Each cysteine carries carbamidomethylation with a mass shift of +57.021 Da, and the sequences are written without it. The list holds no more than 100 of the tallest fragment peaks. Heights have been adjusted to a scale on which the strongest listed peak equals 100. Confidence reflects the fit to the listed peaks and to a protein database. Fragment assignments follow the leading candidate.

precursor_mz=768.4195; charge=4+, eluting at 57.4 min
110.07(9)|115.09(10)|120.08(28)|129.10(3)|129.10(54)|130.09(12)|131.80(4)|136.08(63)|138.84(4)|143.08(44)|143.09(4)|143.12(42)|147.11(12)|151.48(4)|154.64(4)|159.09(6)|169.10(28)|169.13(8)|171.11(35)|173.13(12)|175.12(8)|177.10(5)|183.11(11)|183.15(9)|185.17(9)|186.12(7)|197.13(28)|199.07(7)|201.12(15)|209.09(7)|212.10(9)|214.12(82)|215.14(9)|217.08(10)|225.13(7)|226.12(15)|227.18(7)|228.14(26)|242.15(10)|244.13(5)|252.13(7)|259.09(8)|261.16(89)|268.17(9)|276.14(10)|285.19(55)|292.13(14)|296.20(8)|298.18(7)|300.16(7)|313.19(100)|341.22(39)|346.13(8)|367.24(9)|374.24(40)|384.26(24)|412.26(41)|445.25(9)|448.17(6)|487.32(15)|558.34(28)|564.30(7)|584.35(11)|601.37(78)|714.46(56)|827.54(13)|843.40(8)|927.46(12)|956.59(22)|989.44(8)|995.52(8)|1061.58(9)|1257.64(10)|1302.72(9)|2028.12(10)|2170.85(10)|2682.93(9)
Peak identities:
147.11 y1 +K
261.16 y2 +N
374.24 y3 +I
487.32 y4 +L
601.37 y5 +N
714.46 y6 +L
827.54 y7 +L
956.59 y8 +E
143.08 b2 +AA
214.12 b3 +A
313.19 b4 +V
412.26 b5 +V
129.10 y1-H2O
130.09 y1-NH3
244.13 y2-NH3
584.35 y5-NH3
995.52 b11-H2O
115.09 a2
186.12 a3
285.19 a4
384.26 a5
143.12 int AV-CO
169.10 int PA
171.11 int AV
173.13 int SI-CO
183.11 int SI-H2O
197.13 int TI-H2O
199.07 int SE-H2O
201.12 int SI
215.14 int TI
217.08 int SE
227.18 int LL
228.14 int IN
242.15 int AAV
259.09 int EE
276.14 int M[+15.9949]K
341.22 int LLN
346.13 int SEE
Candidate peptides: {"AAAVVGINSETIM[+15.9949]KPASISEEELLNLINK": "90%"}
Explained intensity: 73%; Protein match: Bifunctional methylenetetrahydrofolate dehydrogenase/cyclohydrolase, mitochondrial (MTHFD2, P13995); Taxon: Homo sapiens; Residues the ladder does not order: G6-E21

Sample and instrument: organism=Homo sapiens. Proteolysis: trypsin. Fragmentation used: HCD.